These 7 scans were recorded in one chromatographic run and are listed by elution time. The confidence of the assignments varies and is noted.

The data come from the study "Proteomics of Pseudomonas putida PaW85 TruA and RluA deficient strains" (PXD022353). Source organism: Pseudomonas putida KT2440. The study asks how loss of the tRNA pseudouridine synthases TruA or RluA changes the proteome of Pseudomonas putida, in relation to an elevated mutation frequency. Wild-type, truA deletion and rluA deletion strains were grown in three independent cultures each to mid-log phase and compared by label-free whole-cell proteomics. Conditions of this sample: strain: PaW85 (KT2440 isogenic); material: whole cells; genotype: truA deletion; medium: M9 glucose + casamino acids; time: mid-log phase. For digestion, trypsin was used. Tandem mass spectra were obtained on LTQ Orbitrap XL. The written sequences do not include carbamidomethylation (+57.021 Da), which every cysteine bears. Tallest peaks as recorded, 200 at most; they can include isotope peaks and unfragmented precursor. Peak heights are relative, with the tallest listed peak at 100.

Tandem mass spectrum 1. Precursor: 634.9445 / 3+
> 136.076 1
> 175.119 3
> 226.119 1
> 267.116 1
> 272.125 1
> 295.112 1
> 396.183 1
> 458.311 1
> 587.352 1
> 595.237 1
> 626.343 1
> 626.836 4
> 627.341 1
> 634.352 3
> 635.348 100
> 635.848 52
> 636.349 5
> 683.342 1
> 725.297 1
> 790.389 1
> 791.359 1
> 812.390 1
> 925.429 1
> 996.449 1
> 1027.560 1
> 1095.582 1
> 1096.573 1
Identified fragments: y5+ at 595.24; y7+ at 791.36; y7++ at 396.18
Candidate: DGSNFEFKGEPVMDSDK with an M+1 precursor - low

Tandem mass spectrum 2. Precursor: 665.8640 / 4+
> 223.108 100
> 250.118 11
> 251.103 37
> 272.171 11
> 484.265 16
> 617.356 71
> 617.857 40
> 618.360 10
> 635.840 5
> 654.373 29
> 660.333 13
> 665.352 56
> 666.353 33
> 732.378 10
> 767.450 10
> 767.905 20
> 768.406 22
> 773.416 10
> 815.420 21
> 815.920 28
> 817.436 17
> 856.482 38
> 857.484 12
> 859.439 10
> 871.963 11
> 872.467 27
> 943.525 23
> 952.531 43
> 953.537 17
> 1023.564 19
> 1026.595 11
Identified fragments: y4+ at 484.27; y6+ at 654.37; y7+ at 767.45; y9+ at 952.53; y10+ at 1023.56; y12++ at 617.36; y14++ at 732.38; y15++ at 767.91; y16++ at 817.44; b8+ at 856.48; b10+ at 1026.60; y12++ isotope at 617.86; y12++ 2nd isotope at 618.36; y15++ isotope at 768.41; b8+ isotope at 857.48; y9+ isotope at 953.54
Candidate: IGKVSELEVAVADDPLAGQLGIAHTR with an M+1 precursor - high
Mods: none; Molecular formula: C116H195N33O38; Intensity explained: 49%

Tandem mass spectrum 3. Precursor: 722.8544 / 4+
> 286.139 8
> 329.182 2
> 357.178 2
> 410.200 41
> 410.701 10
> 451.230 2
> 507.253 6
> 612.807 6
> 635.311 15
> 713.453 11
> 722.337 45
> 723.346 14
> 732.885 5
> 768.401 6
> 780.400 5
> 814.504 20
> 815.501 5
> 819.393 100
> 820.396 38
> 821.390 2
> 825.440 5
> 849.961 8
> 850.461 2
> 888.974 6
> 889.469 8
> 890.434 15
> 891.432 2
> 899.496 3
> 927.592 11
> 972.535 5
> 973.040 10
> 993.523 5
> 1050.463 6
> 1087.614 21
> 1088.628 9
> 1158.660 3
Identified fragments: y5+ at 507.25; y7+ at 635.31; y9+ at 819.39; y9++ at 410.20; y10+ at 890.43; y11+ at 1050.46; b5-H2O+ at 451.23; int(ADV) at 286.14; int(IGSA) at 329.18; y9++ isotope at 410.70; y9+ isotope at 820.40; y10+ isotope at 891.43
Candidate: GNPTVEADVLLDNGIIGSACAPSGASTGSR with an M+2 precursor - low

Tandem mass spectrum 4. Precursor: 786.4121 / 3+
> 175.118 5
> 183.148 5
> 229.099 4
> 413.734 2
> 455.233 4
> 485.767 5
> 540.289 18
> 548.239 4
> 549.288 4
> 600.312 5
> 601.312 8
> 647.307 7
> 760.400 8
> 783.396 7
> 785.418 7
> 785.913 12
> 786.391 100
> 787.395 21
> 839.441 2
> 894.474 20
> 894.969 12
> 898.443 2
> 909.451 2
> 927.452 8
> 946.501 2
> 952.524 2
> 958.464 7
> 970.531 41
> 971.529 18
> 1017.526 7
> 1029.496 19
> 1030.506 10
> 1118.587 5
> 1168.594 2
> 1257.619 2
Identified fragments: y1+ at 175.12; y5+ at 548.24; y6+ at 647.31; y7+ at 760.40; y9+ at 970.53; y9++ at 485.77; b9+ at 958.46; b10+ at 1029.50; y9-H2O+ at 952.52; int(PM[+15.9949]LP) at 455.23; y9+ isotope at 971.53; b10+ isotope at 1030.51
Candidate: TEVHYGSALAPM[+15.9949]LPILVSNDGR with an M+1 precursor - high
Mods: oxidation on M12; Molecular formula: C103H166N28O33S; Intensity explained: 34%

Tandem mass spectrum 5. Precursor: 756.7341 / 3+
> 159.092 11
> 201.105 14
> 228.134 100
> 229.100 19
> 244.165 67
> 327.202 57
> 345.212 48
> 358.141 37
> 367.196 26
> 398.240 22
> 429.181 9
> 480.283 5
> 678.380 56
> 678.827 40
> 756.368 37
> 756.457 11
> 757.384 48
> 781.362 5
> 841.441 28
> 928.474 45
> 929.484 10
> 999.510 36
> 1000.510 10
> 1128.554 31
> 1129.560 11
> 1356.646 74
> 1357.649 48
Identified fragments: y2+ at 244.17; y3+ at 345.21; y6+ at 678.38; y7+ at 841.44; y8+ at 928.47; y9+ at 999.51; y10+ at 1128.55; y12+ at 1356.65; y12++ at 678.83; b2+ at 228.13; b3+ at 327.20; b4+ at 398.24; int(PM-CO) at 201.11; int(PM) at 229.10; int(PME) at 358.14; int(PMEA) at 429.18; y8+ isotope at 929.48; y9+ isotope at 1000.51; y10+ isotope at 1129.56; y12+ isotope at 1357.65
Candidate: LNVAP[+15.9949]SISLPMEASYGYITPK with an M+1 precursor - low; alternatively LNVAPSISLPM[+15.9949]EASYGYITPK with an M+1 precursor - low

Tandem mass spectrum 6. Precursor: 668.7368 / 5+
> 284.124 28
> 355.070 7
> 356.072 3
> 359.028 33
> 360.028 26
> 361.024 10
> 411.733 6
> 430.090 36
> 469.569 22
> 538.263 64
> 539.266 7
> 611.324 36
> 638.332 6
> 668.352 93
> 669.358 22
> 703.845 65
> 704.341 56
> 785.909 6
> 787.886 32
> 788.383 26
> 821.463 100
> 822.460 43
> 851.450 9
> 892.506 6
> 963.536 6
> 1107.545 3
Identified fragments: y5+ at 611.32; y7+ at 821.46; y8+ at 892.51; y9+ at 963.54; y13++ at 703.85; y13+++ at 469.57; y15++ at 787.89; int(DPA) at 284.12; y13++ isotope at 704.34; y15++ isotope at 788.38; y7+ isotope at 822.46
Candidate: MLALAGTPLGMNFAFLDPAPDACAAPLGEHLR with an M+2 precursor - low; alternatively MLALAGTPLGMDFAFLDPAPDACAAPLGEHLR with an M+1 precursor - very low

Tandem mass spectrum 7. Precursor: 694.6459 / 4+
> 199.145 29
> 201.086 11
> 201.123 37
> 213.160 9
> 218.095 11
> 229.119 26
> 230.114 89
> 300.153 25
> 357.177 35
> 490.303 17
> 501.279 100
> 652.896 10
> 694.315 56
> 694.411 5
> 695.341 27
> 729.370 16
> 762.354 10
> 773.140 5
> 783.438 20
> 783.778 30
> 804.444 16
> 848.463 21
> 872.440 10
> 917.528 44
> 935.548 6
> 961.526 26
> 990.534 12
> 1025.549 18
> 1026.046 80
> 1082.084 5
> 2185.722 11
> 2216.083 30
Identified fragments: y4+ at 490.30; y7+ at 848.46; y8+ at 961.53; y17++ at 1025.55; y18++ at 1082.08; b2+ at 199.15; y17++ isotope at 1026.05
Candidate: VVTQLALAWQDKLSFILDDKMVIK with an M+1 precursor - high
Mods: none; Molecular formula: C129H212N30O35S; Intensity explained: 23%